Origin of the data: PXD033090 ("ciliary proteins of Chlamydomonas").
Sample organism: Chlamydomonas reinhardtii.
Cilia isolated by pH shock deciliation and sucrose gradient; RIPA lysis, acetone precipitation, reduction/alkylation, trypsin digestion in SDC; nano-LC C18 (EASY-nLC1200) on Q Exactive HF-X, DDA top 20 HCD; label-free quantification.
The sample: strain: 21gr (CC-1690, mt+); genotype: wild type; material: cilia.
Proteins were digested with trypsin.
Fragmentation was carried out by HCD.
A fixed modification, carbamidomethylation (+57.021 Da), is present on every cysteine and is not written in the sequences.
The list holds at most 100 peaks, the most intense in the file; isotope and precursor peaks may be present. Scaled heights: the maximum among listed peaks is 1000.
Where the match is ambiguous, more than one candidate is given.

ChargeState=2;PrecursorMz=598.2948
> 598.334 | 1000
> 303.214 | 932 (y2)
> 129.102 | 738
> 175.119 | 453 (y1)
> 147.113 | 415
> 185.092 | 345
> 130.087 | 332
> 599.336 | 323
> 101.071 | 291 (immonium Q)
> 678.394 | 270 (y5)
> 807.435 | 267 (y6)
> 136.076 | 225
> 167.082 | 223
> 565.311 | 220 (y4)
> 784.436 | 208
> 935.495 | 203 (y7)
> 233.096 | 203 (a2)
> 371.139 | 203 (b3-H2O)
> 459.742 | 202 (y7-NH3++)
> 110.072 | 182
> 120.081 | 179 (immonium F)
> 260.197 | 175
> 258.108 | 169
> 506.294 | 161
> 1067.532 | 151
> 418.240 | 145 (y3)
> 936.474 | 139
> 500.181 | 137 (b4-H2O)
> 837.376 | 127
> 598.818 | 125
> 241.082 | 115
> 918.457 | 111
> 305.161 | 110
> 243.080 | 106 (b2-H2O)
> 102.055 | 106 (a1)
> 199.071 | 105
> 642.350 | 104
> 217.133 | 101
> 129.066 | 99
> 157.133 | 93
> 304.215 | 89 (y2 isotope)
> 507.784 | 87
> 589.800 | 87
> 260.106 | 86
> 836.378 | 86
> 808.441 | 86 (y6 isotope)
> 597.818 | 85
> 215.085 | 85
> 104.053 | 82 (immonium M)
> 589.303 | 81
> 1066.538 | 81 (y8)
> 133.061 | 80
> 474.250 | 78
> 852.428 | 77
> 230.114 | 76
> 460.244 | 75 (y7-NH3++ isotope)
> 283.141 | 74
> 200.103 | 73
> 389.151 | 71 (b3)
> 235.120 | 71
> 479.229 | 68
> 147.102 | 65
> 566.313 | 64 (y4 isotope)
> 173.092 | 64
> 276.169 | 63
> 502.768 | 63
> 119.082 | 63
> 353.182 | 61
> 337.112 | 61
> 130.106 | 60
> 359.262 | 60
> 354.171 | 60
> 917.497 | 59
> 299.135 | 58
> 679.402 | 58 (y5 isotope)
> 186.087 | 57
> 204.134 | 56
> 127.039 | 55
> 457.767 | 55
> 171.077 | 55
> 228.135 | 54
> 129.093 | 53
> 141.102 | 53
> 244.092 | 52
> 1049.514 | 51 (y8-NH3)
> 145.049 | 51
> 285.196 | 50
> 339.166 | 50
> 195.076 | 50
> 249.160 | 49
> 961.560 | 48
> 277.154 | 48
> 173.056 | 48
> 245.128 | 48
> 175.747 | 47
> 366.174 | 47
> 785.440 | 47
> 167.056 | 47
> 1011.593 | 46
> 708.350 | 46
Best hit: EMQELFDKR
Probability correct: 99%
PTMs: none
Monoisotopic mass: 1194.5703 Da
Precursor mass error: +4.0 ppm
Matched intensity: 34%
Source protein: Dynein regulatory complex protein 1 (DRC1, P0DL09)
Protein positions: 219-227
Precursor neutral mass: 1194.575 Da
Residues the ladder does not order: none